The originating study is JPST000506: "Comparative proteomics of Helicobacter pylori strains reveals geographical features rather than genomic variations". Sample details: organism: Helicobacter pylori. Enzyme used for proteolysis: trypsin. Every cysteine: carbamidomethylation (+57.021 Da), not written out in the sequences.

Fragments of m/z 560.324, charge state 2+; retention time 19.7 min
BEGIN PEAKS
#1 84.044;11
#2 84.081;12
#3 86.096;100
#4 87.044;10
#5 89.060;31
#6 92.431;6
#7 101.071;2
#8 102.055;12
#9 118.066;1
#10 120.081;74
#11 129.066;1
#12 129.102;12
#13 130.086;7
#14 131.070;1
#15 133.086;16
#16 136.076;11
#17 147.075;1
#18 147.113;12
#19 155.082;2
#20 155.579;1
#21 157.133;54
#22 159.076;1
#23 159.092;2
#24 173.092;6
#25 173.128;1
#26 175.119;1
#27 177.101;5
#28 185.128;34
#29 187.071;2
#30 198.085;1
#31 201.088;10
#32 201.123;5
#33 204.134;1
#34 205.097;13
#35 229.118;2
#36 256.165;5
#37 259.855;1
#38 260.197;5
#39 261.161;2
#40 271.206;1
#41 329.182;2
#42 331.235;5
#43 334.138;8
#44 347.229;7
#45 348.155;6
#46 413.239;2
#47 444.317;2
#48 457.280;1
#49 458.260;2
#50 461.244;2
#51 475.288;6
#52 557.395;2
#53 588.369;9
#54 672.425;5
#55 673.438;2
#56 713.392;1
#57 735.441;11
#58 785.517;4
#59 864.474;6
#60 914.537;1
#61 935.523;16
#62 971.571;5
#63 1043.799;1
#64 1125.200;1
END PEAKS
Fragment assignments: imm(E-H2O) = 84.044, imm(K-NH3) = 84.081, imm(L/I) = 86.096, imm(Q) = 101.071, imm(E) = 102.055, imm(F) = 120.081, y1-H2O = 129.102, y1-NH3 = 130.086, y1 = 147.113, a2 = 157.133, internal-AE-CO = 173.092, internal-SL-CO = 173.128, b2 = 185.128, internal-AE = 201.088, internal-SL = 201.123, b3 = 256.165, y2 = 260.197, internal-FI = 261.161, internal-IQS = 329.182, y3 = 347.229, internal-AEF = 348.155, y4-H2O = 457.280, y4-NH3 = 458.260, y4 = 475.288, y5 = 588.369, y6 = 735.441, y7 = 864.474, y8 = 935.523
Call: ALAEFIQSLK (confidence 99%)
Mods: none | Chemical formula: C52H86N12O15 | Calculated monoisotopic mass: 1118.6336 Da | Explained intensity: 74% | Neutral mass: 1118.633 Da | Residues whose order the peaks leave open: A1-L2